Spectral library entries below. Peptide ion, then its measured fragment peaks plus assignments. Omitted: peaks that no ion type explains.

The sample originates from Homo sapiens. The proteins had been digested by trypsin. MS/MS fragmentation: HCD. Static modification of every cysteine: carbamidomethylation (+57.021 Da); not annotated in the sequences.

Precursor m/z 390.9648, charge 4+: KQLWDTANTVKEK
pico m/z 101.07, int. 81 [imm Q] | pico m/z 129.10, int. 522 [y1-H2O] | pico m/z 130.09, int. 125 [y1-NH3] | pico m/z 145.10, int. 263 [int(TA-CO)] | pico m/z 147.11, int. 181 [y1] |
pico m/z 159.09, int. 999 [imm W] | pico m/z 173.09, int. 140 [int(TA)] | pico m/z 189.09, int. 181 [int(DT-CO)] | pico m/z 199.07, int. 140 [int(DT-H2O)] | pico m/z 217.08, int. 97 [int(DT)] |
pico m/z 239.15, int. 110 [b2-H2O] | pico m/z 240.13, int. 232 [b2-NH3] | pico m/z 242.15, int. 100 [int(QL)] | pico m/z 258.14, int. 191 [y2-H2O] | pico m/z 276.15, int. 103 [y2] |
pico m/z 352.23, int. 105 [b3-H2O] | pico m/z 353.22, int. 114 [b3-NH3] | pico m/z 359.71, int. 88 [y6^2] | pico m/z 370.25, int. 282 [b3] | pico m/z 395.23, int. 188 [y7^2] |
pico m/z 404.25, int. 149 [y3] | pico m/z 445.75, int. 190 [y8^2] | pico m/z 494.26, int. 172 [y9-H2O^2] | pico m/z 503.26, int. 132 [y9^2] | pico m/z 604.37, int. 142 [y5] |
pico m/z 718.41, int. 218 [y6] | pico m/z 789.45, int. 115 [y7]
Confidence in the match: very high

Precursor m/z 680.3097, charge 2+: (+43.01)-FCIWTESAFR
pico m/z 191.08, int. 72 [b1] | pico m/z 246.13, int. 122 [int(CI-CO)] | pico m/z 274.12, int. 45 [int(CI)] | pico m/z 305.16, int. 21 [y2-NH3] | pico m/z 322.19, int. 51 [y2] |
pico m/z 323.12, int. 31 [a2] | pico m/z 351.11, int. 486 [b2] | pico m/z 393.22, int. 51 [y3] | pico m/z 436.20, int. 15 [a3] | pico m/z 464.19, int. 93 [b3] |
pico m/z 480.26, int. 153 [y4] | pico m/z 576.27, int. 15 [y9-H2O^2] | pico m/z 609.30, int. 157 [y5] | pico m/z 650.27, int. 46 [b4] | pico m/z 692.33, int. 19 [y6-H2O] |
pico m/z 710.34, int. 487 [y6] | pico m/z 878.41, int. 73 [y7-H2O] | pico m/z 896.42, int. 999 [y7] | pico m/z 991.49, int. 25 [y8-H2O] | pico m/z 1009.51, int. 381 [y8] |
pico m/z 1169.54, int. 121 [y9]
Confidence in the match: very high